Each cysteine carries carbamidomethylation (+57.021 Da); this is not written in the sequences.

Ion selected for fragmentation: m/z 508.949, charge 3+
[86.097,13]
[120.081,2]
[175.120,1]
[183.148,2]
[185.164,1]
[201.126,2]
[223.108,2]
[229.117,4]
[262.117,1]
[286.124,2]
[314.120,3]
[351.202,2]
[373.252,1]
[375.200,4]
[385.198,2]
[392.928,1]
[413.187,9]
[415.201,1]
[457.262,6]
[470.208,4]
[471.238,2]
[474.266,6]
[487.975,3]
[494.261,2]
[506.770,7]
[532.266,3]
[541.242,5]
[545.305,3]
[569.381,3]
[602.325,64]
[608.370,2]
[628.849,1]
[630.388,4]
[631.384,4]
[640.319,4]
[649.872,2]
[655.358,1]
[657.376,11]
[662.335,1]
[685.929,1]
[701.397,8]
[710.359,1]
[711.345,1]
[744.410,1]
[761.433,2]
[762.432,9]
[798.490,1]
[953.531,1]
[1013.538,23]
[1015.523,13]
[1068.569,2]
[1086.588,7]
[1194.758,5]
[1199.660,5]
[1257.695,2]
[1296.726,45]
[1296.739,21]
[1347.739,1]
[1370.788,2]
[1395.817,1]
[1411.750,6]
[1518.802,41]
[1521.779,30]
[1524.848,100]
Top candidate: IDPLVGRELEVER (prob. 99%)
Neutral mass: 1523.825 Da; Stretches of unproven order: G6-L9, E10-E12
Fragment annotation: y1 (175.120) | y4 (532.266) | y8 2+ (494.261) | y9 (1086.588) | y10 (1199.660) | y11 (1296.726) | y12 (1411.750) | b2 (229.117) | y9-H2O (1068.569) | a2 (201.126) | imm. L/I (86.097)

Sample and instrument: Sample source (organism): Pseudomonas fluorescens. Cultures grown 24 h in BHI broth, pelleted; whole-cell lysates urea-denatured, cysteines alkylated with iodoacetamide, trypsin digested; nanoLC-MS/MS on TripleTOF 6600 with information-dependent acquisition, ProteinPilot search against UniProt P. fluorescens. Conditions of this sample: material: cells; medium: BHI broth; time: 24 h growth; extract: whole-cell lysate, tryptic digest. The digesting enzyme was trypsin. Analysis was carried out on TripleTOF 6600.